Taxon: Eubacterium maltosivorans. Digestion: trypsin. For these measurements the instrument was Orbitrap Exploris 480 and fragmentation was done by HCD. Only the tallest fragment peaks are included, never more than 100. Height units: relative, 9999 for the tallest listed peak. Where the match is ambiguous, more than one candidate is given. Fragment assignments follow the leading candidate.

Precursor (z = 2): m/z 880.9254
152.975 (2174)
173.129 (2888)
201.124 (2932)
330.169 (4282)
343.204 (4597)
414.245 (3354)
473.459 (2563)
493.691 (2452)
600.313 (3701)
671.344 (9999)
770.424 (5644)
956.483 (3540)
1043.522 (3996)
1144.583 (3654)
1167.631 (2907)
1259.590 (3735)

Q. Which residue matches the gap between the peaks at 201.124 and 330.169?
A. The gap equals 129.045 and corresponds to glutamate (E), which has a residue mass of 129.043.

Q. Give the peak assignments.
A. y3 +PAR at 343.204; y4 +A at 414.245; y6 +GE at 600.313; y7 +A at 671.344; y8 +V at 770.424; y9 +W at 956.483; y10 +S at 1043.522; y11 +T at 1144.583; y12 +D at 1259.590; b2 +SL at 201.124; b3 +E at 330.169; a2 at 173.129

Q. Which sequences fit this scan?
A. SLEATDTSWVAGEAPAR
Estimated confidence: very high, 99%

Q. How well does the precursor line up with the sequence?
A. Calculated m/z: 880.9261; error: -0.8 ppm.

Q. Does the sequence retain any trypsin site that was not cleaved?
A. Zero missed sites.

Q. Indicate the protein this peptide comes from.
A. tRNA-specific 2-thiouridylase MnmA (mnmA, A0A4P9C7C0), residues 279 to 295.

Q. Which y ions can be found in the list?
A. y3, y4, y6, y7, y8, y9, y10, y11 and y12.